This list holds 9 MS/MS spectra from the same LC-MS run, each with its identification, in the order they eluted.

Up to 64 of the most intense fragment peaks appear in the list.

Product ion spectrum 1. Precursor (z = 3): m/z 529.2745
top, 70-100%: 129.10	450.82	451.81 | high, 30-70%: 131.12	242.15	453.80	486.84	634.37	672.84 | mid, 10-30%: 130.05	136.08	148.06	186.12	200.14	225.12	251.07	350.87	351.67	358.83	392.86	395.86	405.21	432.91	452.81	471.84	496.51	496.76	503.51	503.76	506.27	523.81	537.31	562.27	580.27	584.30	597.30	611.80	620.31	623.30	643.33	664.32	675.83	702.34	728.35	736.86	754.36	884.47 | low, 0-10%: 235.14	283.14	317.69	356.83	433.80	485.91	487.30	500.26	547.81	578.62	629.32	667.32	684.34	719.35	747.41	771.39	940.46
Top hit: IQVYSRHPAENGKS (highly likely, 90%)
Species: Homo sapiens
Order not fixed by the main ion series: Y4-R6, P8-E10, N11-S14
Fragment assignments: Imm-Y (136.08), b2-NH3+ (225.12), b2+ (242.15), y7++ (351.67), y4+ (405.21), internal VYSR (506.27), internal PAENGK (597.30), y11++ (623.30), y12-NH3++ (664.32), y12++ (672.84), y7+ (702.34), y13-NH3++ (728.35), y13++ (736.86), b6+ (747.41), b7+ (884.47)

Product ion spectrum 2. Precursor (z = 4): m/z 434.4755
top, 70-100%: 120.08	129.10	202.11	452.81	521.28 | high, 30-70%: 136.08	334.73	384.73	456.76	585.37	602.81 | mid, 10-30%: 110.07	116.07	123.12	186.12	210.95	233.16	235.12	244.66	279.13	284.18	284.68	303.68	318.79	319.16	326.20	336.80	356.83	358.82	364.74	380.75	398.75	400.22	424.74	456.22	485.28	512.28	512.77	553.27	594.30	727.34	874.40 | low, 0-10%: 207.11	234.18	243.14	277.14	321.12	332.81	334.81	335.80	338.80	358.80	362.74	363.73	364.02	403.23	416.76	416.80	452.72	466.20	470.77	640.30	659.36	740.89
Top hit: KSKEFQLFSSPHGKD (highly likely, 90%)
Species: Homo sapiens
Order not fixed by the main ion series: K1-L7, G13-D15
Fragment assignments: Imm-H (110.07), Imm-F (120.08), y5++ (277.14), y3+ (319.16), y4+ (456.22), y5+ (553.27), y6+ (640.30), y7+ (727.34), y8+ (874.40)

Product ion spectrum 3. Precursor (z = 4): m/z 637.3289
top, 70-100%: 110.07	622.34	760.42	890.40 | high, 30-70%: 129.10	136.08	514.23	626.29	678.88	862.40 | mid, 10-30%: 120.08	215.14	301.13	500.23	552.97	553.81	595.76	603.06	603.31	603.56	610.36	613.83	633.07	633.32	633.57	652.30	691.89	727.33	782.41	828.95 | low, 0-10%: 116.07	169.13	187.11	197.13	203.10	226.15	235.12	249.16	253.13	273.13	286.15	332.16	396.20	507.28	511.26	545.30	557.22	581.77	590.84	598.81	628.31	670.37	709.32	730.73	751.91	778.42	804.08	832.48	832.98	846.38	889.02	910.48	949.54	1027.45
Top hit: REPQDTYHYLPFSLPHRRPH (highly likely, 90%)
Species: Homo sapiens
Order not fixed by the main ion series: R1-E2, P3-Q4, P11-R18, P19-H20
Fragment assignments: Imm-H (110.07), Imm-F (120.08), Imm-Y (136.08), y2-H2O+ (235.12), y2+ (253.13), internal YH-CO (273.13), b2+ (286.15), internal YH (301.13), internal PFS (332.16), y12+++ (507.28), b4+ (511.26), b8++ (514.23), y13+++ (552.97), b9++ (595.76), y10-NH3++ (613.83), y10++ (622.34), b5+ (626.29), p-NH3++++ (633.07), p-NH3++++ iso1 (633.32), p-NH3++++ iso2 (633.57), b10++ (652.30), y11-NH3++ (670.37), y11++ (678.88), b6-H2O+ (709.32), b6+ (727.33), y12-NH3++ (751.91), y12++ (760.42), y6-NH3+ (782.41), y13++ (828.95), a7+ (862.40), b7+ (890.40), y14++ (910.48), b8+ (1027.45)

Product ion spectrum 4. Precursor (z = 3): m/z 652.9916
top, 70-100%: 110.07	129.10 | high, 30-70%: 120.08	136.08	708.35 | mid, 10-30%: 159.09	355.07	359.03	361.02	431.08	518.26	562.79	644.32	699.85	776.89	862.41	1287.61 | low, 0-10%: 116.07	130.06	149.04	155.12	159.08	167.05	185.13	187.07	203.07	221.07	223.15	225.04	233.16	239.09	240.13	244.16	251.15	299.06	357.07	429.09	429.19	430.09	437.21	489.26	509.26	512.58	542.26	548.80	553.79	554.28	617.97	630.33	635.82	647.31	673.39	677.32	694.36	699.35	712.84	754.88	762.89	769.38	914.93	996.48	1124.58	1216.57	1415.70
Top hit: KANSRFATTFYQHLADS (highly likely, 90%)
Species: Homo sapiens
Order not fixed by the main ion series: A2-T9, L14-A15, D16-S17
Fragment assignments: Imm-H (110.07), Imm-F (120.08), Imm-Y (136.08), internal AD-CO (159.08), internal LA (185.13), internal AD (187.07), y2-H2O+ (203.07), y2+ (221.07), internal HL-CO (223.15), internal HL (251.15), internal YQH (429.19), internal HLAD (437.21), b9++ (489.26), y5+ (542.26), b10-H2O++ (553.79), b10-NH3++ (554.28), b10++ (562.79), b11-NH3++ (635.82), b11++ (644.32), p-NH3+++ (647.31), b12-H2O++ (699.35), b12-NH3++ (699.85), b12++ (708.35), b13++ (776.89), y16++ (914.93), b10+ (1124.58), b12+ (1415.70)

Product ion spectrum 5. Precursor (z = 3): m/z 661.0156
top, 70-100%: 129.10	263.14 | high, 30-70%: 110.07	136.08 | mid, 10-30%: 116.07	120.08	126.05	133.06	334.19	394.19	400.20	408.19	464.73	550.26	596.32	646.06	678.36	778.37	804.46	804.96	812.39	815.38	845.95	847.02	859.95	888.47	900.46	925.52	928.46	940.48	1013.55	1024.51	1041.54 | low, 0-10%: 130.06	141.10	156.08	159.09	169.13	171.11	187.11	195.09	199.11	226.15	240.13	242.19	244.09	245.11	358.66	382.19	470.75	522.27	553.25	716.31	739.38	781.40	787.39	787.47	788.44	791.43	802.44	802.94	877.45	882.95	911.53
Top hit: DGSHRYVILKSEPVHPF (almost certain, 99%)
Species: Homo sapiens
Order not fixed by the main ion series: D1-R5, S11-E12, P13-V14, P16-F17
Fragment assignments: Imm-H (110.07), Imm-F (120.08), Imm-Y (136.08), internal LK (242.19), y2+ (263.14), internal PVH (334.19), b6++ (358.66), y3-H2O+ (382.19), y3+ (400.20), b7++ (408.19), b8++ (464.73), y8++ (470.75), b5+ (553.25), y5+ (596.32), b6+ (716.31), a7+ (787.39), y7+ (812.39), b7+ (815.38), b15++ (859.95), a8+ (900.46), b8+ (928.46), y8+ (940.48), a9+ (1013.55), b9-NH3+ (1024.51), b9+ (1041.54)

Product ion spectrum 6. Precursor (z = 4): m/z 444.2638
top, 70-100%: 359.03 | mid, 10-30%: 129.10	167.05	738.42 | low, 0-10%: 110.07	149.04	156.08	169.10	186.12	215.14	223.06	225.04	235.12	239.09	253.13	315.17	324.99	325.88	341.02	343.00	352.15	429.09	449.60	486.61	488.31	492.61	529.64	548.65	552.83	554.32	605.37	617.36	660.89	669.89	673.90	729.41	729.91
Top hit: IGKELEELRARLLPH (almost certain, 99%)
Species: Homo sapiens
Order not fixed by the main ion series: G2-K3, L8-L13
Fragment assignments: Imm-H (110.07), y1+ (156.08), y2-H2O+ (235.12), y2+ (253.13), internal GKE (315.17), y8+++ (325.88), y11+++ (449.60), y8++ (488.31), y12+++ (492.61), y9++ (552.83), y14+++ (554.32), y10++ (617.36), y11++ (673.90), y12-H2O++ (729.41), y12-H2O++ iso1 (729.91), y12++ (738.42)

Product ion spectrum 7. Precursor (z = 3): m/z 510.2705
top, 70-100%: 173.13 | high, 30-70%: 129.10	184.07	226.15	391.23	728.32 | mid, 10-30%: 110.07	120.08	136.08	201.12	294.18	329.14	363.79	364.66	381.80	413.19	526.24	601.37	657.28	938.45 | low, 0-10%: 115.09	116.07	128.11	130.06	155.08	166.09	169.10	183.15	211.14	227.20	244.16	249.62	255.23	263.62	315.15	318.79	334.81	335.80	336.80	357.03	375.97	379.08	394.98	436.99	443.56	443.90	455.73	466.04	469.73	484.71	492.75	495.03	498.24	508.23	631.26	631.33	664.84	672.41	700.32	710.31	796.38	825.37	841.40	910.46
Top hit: SLPGFSHMAPLPKF (highly likely, 90%)
Species: Homo sapiens
Order not fixed by the main ion series: S1-L2, P3-M8, P10-L11
Fragment assignments: Imm-H (110.07), Imm-F (120.08), y1+ (166.09), a2+ (173.13), b2+ (201.12), y2+ (294.18), y3+ (391.23), y12+++ (443.56), y12+++ iso1 (443.90), internal PGFSH (526.24), y5+ (601.37), internal PGFSHM (657.28), y12++ (664.84), y6+ (672.41)

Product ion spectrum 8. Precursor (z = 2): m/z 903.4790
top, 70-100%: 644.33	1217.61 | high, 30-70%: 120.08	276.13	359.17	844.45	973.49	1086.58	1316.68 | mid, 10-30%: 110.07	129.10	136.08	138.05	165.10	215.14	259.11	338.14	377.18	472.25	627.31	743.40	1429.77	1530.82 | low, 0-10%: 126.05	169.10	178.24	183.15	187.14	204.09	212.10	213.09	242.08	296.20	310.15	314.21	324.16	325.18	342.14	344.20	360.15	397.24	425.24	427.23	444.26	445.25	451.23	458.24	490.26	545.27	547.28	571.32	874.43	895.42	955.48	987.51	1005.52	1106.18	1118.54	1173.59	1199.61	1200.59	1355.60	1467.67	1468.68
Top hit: FQTLVMLETVPRSGEV (almost certain, 99%)
Order not fixed by the main ion series: F1-Q2, R12-V16
Fragment assignments: Imm-F (120.08), internal TL-CO (187.14), internal TL (215.14), b2-NH3+ (259.11), b2+ (276.13), internal TLV-H2O (296.20), internal TLV (314.21), b3-H2O+ (359.17), b3-NH3+ (360.15), b3+ (377.18), internal TLVM (445.25), b4-H2O+ (472.25), b4+ (490.26), y5+ (547.28), b5-H2O+ (571.32), y6-NH3+ (627.31), y6+ (644.33), y7+ (743.40), y8+ (844.45), y9-H2O+ (955.48), y9+ (973.49), y10+ (1086.58), y11-H2O+ (1199.61), y11-NH3+ (1200.59), y11+ (1217.61), y12+ (1316.68), y13+ (1429.77), y14+ (1530.82)

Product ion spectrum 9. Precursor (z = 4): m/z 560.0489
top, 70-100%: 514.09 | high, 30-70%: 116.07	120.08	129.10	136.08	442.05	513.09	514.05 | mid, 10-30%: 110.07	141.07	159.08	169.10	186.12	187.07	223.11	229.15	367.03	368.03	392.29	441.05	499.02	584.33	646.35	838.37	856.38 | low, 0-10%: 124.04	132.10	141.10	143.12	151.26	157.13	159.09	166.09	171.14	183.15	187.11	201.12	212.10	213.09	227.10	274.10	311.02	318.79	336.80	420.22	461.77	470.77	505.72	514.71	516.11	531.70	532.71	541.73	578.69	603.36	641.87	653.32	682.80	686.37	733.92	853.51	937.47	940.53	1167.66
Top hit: GESYAGKYVPAIAHLIHSLNP (highly likely, 90%)
Species: Homo sapiens
Order not fixed by the main ion series: G1-E2, Y4-Y8, P10-N20
Fragment assignments: Imm-H (110.07), y1+ (116.07), Imm-Y (136.08), a2+ (159.08), b2+ (187.07), y2-H2O+ (212.10), y2-NH3+ (213.09), b3+ (274.10), internal YAGK (420.22), y11-H2O++ (584.33), internal PAIAHL (603.36), y12++ (641.87), b8-H2O+ (838.37), b8+ (856.38), y11-H2O+ (1167.66)

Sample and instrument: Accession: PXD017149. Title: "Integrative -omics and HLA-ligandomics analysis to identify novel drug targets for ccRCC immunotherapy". The sample analysed here came from Homo sapiens. HLA ligandomics of clear cell renal cell carcinoma tumors, paired non-tumor kidney tissue and benign tissues was used to find tumor-exclusive HLA-presented peptides. These were intersected with ccRCC-enriched pathway genes from transcriptomics to propose immunotherapy targets. HLA class I (W6/32) and class II (Tü39, L243) peptide complexes immunoaffinity purified from tissue; peptides analysed by reversed-phase nanoLC-MS/MS on LTQ Orbitrap, five technical replicates per sample; Proteome Discoverer search, unspecific cleavage, 5% FDR. The sample: material: tumor tissue; clinical group: clear cell renal cell carcinoma; extract: HLA class II peptides (Tü39 and L243 immunoprecipitation). Protease digestion: not performed. Acquisition: HCD on LTQ Orbitrap.